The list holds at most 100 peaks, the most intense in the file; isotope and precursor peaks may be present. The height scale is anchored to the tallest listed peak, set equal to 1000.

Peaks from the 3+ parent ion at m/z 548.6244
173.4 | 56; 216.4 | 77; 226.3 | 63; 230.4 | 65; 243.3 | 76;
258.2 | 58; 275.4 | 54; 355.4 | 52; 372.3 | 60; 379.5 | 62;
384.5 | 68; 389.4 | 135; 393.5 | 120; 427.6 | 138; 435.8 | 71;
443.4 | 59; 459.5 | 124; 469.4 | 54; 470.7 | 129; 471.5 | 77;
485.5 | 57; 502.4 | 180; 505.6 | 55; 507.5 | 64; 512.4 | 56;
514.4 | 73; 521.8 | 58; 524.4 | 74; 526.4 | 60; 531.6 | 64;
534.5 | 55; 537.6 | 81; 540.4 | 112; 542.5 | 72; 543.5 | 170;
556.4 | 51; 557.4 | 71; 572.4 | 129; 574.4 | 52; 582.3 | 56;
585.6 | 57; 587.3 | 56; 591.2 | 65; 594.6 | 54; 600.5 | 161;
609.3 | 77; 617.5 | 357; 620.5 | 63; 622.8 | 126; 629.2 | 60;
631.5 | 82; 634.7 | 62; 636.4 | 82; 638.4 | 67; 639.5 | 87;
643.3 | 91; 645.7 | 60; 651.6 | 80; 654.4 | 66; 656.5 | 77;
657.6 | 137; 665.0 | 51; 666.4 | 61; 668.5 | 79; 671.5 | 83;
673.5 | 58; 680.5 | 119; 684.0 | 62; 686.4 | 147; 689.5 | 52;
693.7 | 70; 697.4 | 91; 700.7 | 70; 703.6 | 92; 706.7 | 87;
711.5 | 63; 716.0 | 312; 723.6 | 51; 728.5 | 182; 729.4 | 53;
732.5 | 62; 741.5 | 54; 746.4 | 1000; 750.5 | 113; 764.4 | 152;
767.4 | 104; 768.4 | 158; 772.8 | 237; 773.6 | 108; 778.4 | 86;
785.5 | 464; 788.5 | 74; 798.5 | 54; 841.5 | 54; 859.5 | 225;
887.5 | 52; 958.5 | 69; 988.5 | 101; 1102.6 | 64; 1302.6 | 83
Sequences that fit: {"VNKSINEIEDLNQK": 0.99}
Modifications: none; Chemical formula: C69H118N20O26; Calculated monoisotopic mass: 1642.8526 Da; Mass error: -0.8 ppm; Backbone bonds with an ion: 10 of 13; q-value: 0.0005; Observed mass: 1642.851 Da
Identified fragments:
258.2: y2-NH3+
389.4: y3+
393.5: b7++
502.4: y4+
524.4: b5-H2O+
542.5: b5+
617.5: y5+
656.5: b6+
716.0: y12++
728.5: y6-H2O+
746.4: y6+
767.4: b7-H2O+
768.4: b7-NH3+
772.8: y13++
785.5: b7+
841.5: y7-H2O+
859.5: y7+
988.5: y8+
1102.6: y9+
1302.6: y11+

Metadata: Sample organism: Pogona vitticeps. For digestion, trypsin was used. The instrument used was Orbitrap Fusion Lumos. MS2 resolution: low (0.5 m/z tolerance).